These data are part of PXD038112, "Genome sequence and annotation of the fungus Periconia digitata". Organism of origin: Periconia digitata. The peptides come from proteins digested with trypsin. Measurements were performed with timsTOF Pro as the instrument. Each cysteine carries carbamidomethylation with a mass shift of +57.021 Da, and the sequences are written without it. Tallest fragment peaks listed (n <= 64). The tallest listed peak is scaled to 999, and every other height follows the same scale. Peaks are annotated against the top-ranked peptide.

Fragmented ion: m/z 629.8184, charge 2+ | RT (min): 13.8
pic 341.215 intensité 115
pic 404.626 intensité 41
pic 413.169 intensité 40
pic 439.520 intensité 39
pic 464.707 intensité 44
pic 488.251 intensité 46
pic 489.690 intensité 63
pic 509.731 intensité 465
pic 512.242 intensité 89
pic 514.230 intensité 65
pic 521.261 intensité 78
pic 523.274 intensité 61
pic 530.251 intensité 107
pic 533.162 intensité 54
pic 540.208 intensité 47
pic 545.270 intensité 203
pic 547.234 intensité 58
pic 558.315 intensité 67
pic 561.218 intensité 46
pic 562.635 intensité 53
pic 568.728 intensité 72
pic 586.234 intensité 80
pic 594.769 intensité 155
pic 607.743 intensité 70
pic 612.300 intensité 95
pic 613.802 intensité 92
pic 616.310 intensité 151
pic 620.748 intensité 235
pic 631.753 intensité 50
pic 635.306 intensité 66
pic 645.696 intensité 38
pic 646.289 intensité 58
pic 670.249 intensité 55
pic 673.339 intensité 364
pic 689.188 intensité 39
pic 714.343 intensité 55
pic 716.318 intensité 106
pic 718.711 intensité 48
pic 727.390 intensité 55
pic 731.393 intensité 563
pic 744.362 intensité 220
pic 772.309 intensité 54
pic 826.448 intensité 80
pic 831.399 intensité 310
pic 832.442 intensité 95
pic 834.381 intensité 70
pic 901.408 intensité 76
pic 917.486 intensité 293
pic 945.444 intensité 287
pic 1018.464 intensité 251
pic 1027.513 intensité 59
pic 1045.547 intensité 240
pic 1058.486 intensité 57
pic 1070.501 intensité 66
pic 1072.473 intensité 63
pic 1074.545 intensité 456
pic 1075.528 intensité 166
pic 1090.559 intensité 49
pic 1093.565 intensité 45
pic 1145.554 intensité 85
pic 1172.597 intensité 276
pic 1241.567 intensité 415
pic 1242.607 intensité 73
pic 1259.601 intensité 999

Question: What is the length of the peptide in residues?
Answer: Length: 14 residues.

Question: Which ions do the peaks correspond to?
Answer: 488.251 y5, 545.270 y6, 616.310 y7, 673.339 y8, 744.362 y9, 831.399 y10, 945.444 y11, 1145.554 y13, 464.707 y11-NH3^2, 521.261 y12-NH3^2

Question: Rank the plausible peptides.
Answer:
- LSLNSAGAGAGANR - confident, 99%

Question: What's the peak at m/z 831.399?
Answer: You are looking at y10 at m/z 831.399, which corresponds to the last 10 residues (SAGAGAGANR), charge 1+.

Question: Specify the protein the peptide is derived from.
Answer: BZIP domain-containing protein (PDIGIT_LOCUS3295, A0A9W4U8S6), residues 233 to 246.

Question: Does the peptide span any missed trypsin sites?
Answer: No, none.

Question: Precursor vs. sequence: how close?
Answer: m/z (calc) = 629.8286; error = -16.1 ppm.